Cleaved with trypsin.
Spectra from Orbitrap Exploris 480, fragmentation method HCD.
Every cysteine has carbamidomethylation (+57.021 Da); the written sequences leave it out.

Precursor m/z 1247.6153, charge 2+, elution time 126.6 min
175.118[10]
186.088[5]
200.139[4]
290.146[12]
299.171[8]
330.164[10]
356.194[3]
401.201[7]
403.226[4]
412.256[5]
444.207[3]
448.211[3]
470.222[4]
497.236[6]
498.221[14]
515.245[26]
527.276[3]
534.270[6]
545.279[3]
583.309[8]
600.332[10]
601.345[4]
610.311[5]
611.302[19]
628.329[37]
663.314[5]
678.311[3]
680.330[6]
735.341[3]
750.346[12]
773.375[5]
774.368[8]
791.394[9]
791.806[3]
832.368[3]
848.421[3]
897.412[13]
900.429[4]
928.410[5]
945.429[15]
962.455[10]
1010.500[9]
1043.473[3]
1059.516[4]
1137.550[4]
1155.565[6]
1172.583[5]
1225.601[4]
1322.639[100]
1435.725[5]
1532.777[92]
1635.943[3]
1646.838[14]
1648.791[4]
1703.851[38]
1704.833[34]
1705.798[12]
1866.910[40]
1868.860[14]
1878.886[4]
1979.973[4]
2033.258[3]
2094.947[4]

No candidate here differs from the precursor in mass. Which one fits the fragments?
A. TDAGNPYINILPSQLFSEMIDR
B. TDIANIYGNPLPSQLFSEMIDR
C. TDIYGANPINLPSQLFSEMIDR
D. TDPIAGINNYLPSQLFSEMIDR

B

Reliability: almost certain
Labelled peaks:
- y1, 175.118
- AN internal, 186.088
- y2, 290.146
- IAN internal, 299.171
- b3, 330.164
- b4, 401.201
- y3, 403.226
- IANI internal, 412.256
- b5-H2O, 497.236
- b5-NH3, 498.221
- b5, 515.245
- y4, 534.270
- a6, 600.332
- b6-H2O, 610.311
- b6-NH3, 611.302
- b6, 628.329
- y5, 663.314
- y6, 750.346
- b7-H2O, 773.375
- b7-NH3, 774.368
- b7, 791.394
- b8, 848.421
- y7, 897.412
- b9-NH3, 945.429
- b9, 962.455
- y8, 1010.500
- b10, 1059.516
- b11-NH3, 1155.565
- b11, 1172.583
- y10, 1225.601
- y11, 1322.639
- y12, 1435.725
- y13, 1532.777
- y14, 1646.838
- y15, 1703.851
- y16, 1866.910
- y17, 1979.973